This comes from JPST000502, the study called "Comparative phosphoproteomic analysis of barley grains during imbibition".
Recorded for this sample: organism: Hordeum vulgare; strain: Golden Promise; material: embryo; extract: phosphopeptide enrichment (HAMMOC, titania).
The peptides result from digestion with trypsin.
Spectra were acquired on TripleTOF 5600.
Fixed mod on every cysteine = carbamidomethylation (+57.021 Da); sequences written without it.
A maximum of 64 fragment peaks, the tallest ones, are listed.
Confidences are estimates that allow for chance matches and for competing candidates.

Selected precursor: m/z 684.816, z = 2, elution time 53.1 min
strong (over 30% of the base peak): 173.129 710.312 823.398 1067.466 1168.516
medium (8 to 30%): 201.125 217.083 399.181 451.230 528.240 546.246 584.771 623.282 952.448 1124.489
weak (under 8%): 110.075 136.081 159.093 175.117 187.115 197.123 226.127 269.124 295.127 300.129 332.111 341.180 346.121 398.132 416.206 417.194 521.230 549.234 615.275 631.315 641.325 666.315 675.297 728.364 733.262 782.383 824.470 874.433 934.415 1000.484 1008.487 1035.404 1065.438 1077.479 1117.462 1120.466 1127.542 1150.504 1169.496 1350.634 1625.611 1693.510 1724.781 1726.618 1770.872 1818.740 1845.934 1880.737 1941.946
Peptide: SITDEISGDFER
Probability correct: 99%
Mods: none
Chemical formula: C57H89N15O24
Cleavages seen: 8 of 11
Measured neutral mass: 1367.617 Da
Order taken from the database: S1-I2, G8-D9, F10-E11
Ions assigned:
173.129 a(2)
175.117 y(1)
201.125 b(2)
217.083 internal-TD
399.181 b(4)-H2O
417.194 b(4)
451.230 y(3)
528.240 b(5)-H2O
546.246 b(5)
549.234 y(4)-NH3
623.282 y(5)
641.325 b(6)-H2O
710.312 y(6)
823.398 y(7)
934.415 y(8)-H2O
952.448 y(8)
1067.466 y(9)
1150.504 y(10)-H2O
1168.516 y(10)